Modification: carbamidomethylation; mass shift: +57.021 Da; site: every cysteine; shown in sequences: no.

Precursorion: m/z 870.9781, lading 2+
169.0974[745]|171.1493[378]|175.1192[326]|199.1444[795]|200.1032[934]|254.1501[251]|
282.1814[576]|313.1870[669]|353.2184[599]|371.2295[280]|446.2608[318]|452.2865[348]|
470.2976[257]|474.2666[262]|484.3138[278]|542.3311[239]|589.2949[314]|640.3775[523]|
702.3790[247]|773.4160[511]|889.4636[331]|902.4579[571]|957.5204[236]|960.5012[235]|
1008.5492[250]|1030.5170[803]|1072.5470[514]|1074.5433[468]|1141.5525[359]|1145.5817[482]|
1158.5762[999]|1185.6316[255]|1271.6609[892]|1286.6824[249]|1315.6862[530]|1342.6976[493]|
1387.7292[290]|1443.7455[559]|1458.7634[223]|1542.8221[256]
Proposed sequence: VVVTALQQEALDEAVR [very high]
Modified residues: none | Calculated monoisotopic mass: 1739.9418 Da | Explained intensity: 52% | Backbone bonds with an ion: 12 of 15 | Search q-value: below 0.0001 | Source protein: SDR family oxidoreductase (H16_B1732, Q0K0G0) | Stretches of unproven order: E13-V15
Labelled peaks:
* 175.1192 = y1
* 474.2666 = y4
* 589.2949 = y5
* 702.3790 = y6
* 773.4160 = y7
* 902.4579 = y8
* 1030.5170 = y9
* 1158.5762 = y10
* 1271.6609 = y11
* 1342.6976 = y12
* 1443.7455 = y13
* 1542.8221 = y14
* 199.1444 = b2
* 470.2976 = b5
* 1141.5525 = y10-NH3
* 452.2865 = b5-H2O
* 171.1493 = a2
* 313.1870 = internal ALQ
* 371.2295 = internal VVTA

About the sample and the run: Organism of origin: Cupriavidus necator H16. Bead-beating lysis in urea/TEAB, DTT reduction, chloroacetamide alkylation, Lys-C and trypsin digestion, SPE cleanup; nanoLC C18 (50 cm) 90 min gradient on Q Exactive HF, data-dependent top-8 acquisition, label-free. Conditions of this sample: strain: H16 (DSM 428); genome: GCA_000009285.2; material: whole cells; setting: chemostat steady state; medium: minimal medium, ammonium limitation (fructose carbon source); dilution rate: 0.25 per hour. The peptides come from proteins digested with trypsin. Recorded with HCD fragmentation (instrument: Q Exactive HF).